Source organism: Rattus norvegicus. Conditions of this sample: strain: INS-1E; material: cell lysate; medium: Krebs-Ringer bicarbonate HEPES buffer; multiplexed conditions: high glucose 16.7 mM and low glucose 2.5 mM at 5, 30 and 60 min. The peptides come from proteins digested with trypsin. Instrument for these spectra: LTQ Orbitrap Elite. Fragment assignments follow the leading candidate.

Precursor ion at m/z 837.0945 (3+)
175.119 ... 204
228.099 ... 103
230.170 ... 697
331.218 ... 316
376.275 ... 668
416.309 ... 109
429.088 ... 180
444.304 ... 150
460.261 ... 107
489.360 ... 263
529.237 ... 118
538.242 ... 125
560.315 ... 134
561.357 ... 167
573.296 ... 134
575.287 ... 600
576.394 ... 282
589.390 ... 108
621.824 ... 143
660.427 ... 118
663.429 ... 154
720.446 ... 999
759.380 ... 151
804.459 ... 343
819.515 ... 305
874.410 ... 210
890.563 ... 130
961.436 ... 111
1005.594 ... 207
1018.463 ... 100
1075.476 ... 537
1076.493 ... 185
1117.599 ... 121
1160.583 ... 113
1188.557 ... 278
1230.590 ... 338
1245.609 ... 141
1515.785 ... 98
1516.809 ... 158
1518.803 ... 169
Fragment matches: [(376.275, "y1"), (489.360, "y2"), (576.394, "y3"), (663.429, "y4"), (720.446, "y5"), (819.515, "y6"), (890.563, "y7"), (1005.594, "y8"), (331.218, "b1"), (460.261, "b2"), (575.287, "b3"), (759.380, "b5"), (874.410, "b6"), (961.436, "b7"), (1018.463, "b8"), (1075.476, "b9"), (1188.557, "b10"), (230.170, "tag ion")]
Best candidate: [TMT6plex]-TEDPSDSGGLGSTADAVGSSLK[TMT6plex] (confidence 0.99)
Modified residues: a TMT 6/10/11-plex tag on the N-terminus and a TMT 6/10/11-plex tag on K22 | Chemical formula: C98[13C]8H175N25[15N]2O42 | Calculated monoisotopic mass: 2508.2597 Da | Error: +0.8 ppm | Intensity explained: 64% | Protein match: Golgin A3 (Golga3, D3ZLD5) | Protein's organism: Rattus norvegicus | Observed mass: 2508.262 Da